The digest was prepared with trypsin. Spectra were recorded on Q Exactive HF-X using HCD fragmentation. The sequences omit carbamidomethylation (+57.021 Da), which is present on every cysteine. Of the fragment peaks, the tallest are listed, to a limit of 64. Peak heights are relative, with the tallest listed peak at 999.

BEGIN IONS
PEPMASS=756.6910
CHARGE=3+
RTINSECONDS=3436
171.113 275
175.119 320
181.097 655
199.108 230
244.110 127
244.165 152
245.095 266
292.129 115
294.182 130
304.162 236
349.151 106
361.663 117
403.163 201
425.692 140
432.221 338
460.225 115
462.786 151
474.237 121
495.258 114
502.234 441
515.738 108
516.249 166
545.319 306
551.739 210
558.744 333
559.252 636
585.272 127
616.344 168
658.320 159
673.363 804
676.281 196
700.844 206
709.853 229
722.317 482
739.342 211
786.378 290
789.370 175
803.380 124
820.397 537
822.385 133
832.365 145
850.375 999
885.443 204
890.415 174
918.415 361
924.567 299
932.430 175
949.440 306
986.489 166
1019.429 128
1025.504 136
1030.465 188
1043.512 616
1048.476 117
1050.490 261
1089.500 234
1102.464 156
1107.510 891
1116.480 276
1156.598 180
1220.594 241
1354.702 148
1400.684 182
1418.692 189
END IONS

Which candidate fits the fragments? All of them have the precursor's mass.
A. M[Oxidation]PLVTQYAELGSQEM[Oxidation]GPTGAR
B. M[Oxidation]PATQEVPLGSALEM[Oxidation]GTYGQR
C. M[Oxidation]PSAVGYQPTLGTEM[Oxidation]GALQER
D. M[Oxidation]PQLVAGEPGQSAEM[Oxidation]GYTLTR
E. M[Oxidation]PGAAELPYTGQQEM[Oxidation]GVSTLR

C = M[Oxidation]PSAVGYQPTLGTEM[Oxidation]GALQER.

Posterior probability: 98%
Annotation: 171.113 (internal AV), 175.119 (y1+), 181.097 (b2-CH4SO+), 199.108 (internal PT), 245.095 (b2+), 292.129 (internal YQ), 304.162 (y2+), 349.151 (internal GYQ), 403.163 (b4+), 432.221 (y3+), 474.237 (a5+), 495.258 (b6-CH4SO+), 502.234 (b5+), 559.252 (b6+), 616.344 (y5+), 658.320 (b7-CH4SO+), 673.363 (y6+), 700.844 (y13-H2O++), 709.853 (y13++), 722.317 (b7+), 786.378 (b8-CH4SO+), 803.380 (y7-NH3+), 820.397 (y7+), 822.385 (a8+), 832.365 (b8-H2O+), 850.375 (b8+), 885.443 (y8-CH4SO+), 949.440 (y8+), 986.489 (y9-CH4SO+), 1030.465 (b10-H2O+), 1043.512 (y10-CH4SO+), 1048.476 (b10+), 1050.490 (y9+), 1089.500 (y10-H2O+), 1107.510 (y10+), 1156.598 (y11-CH4SO+), 1220.594 (y11+), 1354.702 (y13-CH4SO+), 1400.684 (y13-H2O+), 1418.692 (y13+)